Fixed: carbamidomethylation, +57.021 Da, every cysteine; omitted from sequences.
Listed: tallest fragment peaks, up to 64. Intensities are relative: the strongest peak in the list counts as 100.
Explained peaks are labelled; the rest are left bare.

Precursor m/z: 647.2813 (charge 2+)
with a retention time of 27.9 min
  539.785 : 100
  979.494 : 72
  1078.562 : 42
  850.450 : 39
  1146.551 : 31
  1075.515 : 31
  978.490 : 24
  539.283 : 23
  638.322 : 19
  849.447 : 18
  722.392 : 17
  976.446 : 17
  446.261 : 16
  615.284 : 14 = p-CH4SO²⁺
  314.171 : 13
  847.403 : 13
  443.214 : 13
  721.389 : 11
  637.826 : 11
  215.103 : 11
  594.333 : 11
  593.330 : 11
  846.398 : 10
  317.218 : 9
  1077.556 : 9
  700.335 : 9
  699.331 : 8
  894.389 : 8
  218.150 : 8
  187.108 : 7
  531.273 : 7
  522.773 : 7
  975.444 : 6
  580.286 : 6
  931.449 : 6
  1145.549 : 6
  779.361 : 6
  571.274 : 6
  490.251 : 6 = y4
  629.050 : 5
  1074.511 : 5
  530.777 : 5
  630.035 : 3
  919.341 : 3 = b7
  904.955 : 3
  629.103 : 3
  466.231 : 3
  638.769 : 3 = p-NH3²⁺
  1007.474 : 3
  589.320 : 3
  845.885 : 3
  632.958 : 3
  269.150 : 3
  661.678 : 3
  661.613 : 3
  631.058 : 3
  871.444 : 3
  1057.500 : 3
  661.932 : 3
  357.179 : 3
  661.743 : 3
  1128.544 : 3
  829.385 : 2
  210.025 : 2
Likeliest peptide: [-17.0265]-QNHM[+15.9949]FFDVEK
Reliability: 0.60
Alternatives: none

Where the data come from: The biological material was derived from Staphylococcus aureus. Peptides were generated by digestion with trypsin. Acquisition details: instrument LTQ Orbitrap, fragmentation CID.